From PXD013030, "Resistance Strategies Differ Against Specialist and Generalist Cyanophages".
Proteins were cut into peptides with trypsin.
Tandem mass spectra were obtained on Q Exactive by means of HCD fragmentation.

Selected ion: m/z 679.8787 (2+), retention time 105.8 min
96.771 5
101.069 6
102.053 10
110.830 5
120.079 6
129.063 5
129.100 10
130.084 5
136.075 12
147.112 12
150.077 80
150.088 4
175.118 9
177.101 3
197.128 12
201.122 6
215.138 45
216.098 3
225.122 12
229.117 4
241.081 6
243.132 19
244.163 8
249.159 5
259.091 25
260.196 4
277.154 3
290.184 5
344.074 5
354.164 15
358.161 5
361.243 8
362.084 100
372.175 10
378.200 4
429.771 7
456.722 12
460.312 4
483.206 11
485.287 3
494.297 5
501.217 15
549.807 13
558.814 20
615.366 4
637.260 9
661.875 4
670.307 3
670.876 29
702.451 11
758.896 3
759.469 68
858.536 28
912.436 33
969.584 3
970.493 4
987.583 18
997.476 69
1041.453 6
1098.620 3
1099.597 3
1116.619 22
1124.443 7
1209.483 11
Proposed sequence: EIEEVGGK[Carbamidomethyl]VTLK (fair)
Precursor neutral mass: 1357.743 Da
Ion assignments: 759.469 y7, 215.138 a2, 670.876 parent-H2O^2+, 858.536 y8, 259.091 int EE, 1116.619 y10, 558.814 y10^2+, 243.132 b2, 987.583 y9, 354.164 b3-H2O, 501.217 b4, 549.807 y10-H2O^2+, 225.122 b2-H2O, 147.112 y1, 483.206 b4-H2O, 702.451 y6, 102.053 a1, 129.100 y1-H2O, 372.175 b3, 361.243 y3, 429.771 y8^2+, 241.081 int EE-H2O, 201.122 int VT, 130.084 y1-NH3, 358.161 int EEV, 494.297 y9^2+, 229.117 int EV, 460.312 y4, 260.196 y2, 1098.620 y10-H2O, 485.287 y9-H2O^2+, 1099.597 y10-NH3